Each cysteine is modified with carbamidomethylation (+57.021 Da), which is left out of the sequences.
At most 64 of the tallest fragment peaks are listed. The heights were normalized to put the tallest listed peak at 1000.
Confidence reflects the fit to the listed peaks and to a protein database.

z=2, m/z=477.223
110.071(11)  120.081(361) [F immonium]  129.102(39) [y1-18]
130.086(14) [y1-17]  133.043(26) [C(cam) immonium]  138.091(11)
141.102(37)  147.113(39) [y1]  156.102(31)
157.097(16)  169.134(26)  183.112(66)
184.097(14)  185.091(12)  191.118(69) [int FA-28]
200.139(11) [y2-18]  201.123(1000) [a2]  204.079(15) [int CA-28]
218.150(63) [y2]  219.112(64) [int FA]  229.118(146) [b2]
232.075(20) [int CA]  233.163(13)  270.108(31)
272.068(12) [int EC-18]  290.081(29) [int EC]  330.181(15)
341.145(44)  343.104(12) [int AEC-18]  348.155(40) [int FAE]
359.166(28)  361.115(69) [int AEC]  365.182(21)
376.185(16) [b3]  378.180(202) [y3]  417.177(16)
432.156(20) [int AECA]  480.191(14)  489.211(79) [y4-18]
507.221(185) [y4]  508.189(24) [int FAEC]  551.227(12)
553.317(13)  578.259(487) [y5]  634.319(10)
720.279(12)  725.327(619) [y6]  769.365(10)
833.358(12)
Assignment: DLFAECAK (99%)
Mods: only the fixed ones | Chemical formula: C41H64N10O14S | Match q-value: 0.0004

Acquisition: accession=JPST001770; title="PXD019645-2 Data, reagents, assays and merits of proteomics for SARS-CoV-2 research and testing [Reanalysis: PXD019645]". enzyme=trypsin. The instrument used was Orbitrap Fusion Lumos.